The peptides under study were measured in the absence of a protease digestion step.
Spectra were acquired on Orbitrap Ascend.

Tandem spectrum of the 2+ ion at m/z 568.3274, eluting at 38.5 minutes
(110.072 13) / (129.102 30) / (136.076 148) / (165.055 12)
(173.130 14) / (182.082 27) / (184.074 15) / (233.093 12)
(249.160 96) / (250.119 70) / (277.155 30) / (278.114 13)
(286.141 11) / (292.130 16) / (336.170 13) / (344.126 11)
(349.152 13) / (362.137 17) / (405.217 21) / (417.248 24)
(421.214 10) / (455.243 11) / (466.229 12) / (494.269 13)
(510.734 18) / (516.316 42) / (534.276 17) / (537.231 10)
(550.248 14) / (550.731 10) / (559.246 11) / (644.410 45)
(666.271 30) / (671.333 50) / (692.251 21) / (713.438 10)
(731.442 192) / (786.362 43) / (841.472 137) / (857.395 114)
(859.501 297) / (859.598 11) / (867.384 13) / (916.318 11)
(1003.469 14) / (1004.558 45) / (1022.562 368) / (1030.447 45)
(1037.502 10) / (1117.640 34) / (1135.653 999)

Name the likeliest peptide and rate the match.
IYQSKVREL
Certainty: very high, 99%
Alternative assignments: -

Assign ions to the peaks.
136.08 Imm-Y
249.16 a2
277.16 b2
292.13 int YQ
405.22 b3
417.25 y3
494.27 b8-NH3^2
516.32 y4
644.41 y5
713.44 y6-H2O
731.44 y6
859.50 y7
1004.56 b8
1022.56 y8
1135.65 precursor
Likely co-fragmented peptide: NYADHVREM (2+, m/z 567.75): b2 278.11, b3 349.15, y4 534.28, y5 671.33, y6 786.36, y7 857.40